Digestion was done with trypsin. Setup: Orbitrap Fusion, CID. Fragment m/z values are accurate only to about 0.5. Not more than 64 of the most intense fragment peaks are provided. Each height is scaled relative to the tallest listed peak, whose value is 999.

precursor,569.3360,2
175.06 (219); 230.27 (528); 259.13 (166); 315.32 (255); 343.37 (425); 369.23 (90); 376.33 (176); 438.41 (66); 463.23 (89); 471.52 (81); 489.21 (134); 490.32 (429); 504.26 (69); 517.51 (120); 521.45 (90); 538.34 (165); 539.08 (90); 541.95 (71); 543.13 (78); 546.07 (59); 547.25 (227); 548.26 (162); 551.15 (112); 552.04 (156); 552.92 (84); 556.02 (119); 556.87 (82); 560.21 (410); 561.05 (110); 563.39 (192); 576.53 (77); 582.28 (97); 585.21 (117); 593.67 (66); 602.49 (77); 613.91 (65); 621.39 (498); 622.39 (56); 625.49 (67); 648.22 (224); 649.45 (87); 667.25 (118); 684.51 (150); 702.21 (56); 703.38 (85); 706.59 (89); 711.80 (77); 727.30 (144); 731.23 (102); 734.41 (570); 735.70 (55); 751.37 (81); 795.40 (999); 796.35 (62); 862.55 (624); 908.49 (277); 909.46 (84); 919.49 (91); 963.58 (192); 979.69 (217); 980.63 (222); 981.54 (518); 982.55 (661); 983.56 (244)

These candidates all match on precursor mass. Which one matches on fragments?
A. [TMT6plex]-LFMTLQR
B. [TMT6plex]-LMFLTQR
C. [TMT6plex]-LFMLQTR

C fits best. The matched b and y ions number 9 for A, 8 for B and 11 for C.

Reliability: secure
Peak labels: 175.06 y1 | 648.22 y5 | 795.40 y6 | 343.37 b1 | 490.32 b2 | 621.39 b3 | 734.41 b4 | 862.55 b5 | 963.58 b6 | 315.32 a1 | 259.13 y2-NH3 or y4++ | 560.21 parent-H2O++ | 622.39 b3 13C | 796.35 y6 13C